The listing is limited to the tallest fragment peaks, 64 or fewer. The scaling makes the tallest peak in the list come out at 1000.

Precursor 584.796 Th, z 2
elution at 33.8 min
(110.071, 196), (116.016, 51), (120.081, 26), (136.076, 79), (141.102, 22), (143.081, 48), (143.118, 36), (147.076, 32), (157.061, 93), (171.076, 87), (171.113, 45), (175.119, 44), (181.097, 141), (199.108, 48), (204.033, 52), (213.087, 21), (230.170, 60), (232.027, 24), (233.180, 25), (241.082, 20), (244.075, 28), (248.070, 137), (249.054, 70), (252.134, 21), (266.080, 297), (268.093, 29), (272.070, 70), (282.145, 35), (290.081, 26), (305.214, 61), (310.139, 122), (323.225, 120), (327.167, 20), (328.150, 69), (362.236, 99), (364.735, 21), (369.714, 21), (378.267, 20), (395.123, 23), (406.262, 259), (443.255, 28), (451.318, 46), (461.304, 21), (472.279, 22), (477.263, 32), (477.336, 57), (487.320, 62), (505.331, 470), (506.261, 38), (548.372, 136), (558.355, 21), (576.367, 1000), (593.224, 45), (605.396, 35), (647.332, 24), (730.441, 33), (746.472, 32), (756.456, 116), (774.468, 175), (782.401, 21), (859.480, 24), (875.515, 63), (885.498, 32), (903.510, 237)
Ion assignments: 143.12 (int. VA-CO) | 171.11 (int. VA) | 181.10 (int. PT-H2O) | 199.11 (int. PT) | 248.07 (y2-H2O) | 266.08 (y2) | 272.07 (int. EC(+57.02)-H2O) | 290.08 (int. EC(+57.02)) | 305.21 (intact tag) | 310.14 (int. PTE-H2O) | 328.15 (int. PTE) | 378.27 (a1) | 395.12 (y3) | 406.26 (b1) | 477.34 (a2) | 487.32 (b2-H2O) | 505.33 (b2) | 548.37 (a3) | 558.36 (b3-H2O) | 576.37 (b3) | 593.22 (y5) | 746.47 (a5) | 756.46 (b5-H2O) | 774.47 (b5) | 875.52 (a6) | 885.50 (b6-H2O) | 903.51 (b6)
Ranked matches: {"(+304.21)-TVAPTEC(+57.02)S": "98%"}
Formula: C42[13C]7H82N10[15N]2O18S; Calculated monoisotopic mass: 1167.5766 Da; Backbone bonds with an ion: 5 of 7; Neutral mass: 1167.577 Da

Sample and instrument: Taxonomy: Homo sapiens. Glycoproteomic profiling of human aortic valve leaflets to study extracellular matrix and proteoglycan (hyalectan) remodeling in calcific aortic valve disease. Control valves from transplant donors were compared with noncalcified and calcified regions of diseased valves, multiplexed by TMTpro labelling with a pooled reference channel. The sample: material: aortic valve leaflet; extract: guanidine HCl extract, glycopeptide enriched (HILIC-Z); multiplexed groups: control valve, noncalcified and calcified regions of diseased valve, pooled reference. Digestion of the proteins employed trypsin. Measured on Orbitrap Ascend (HCD).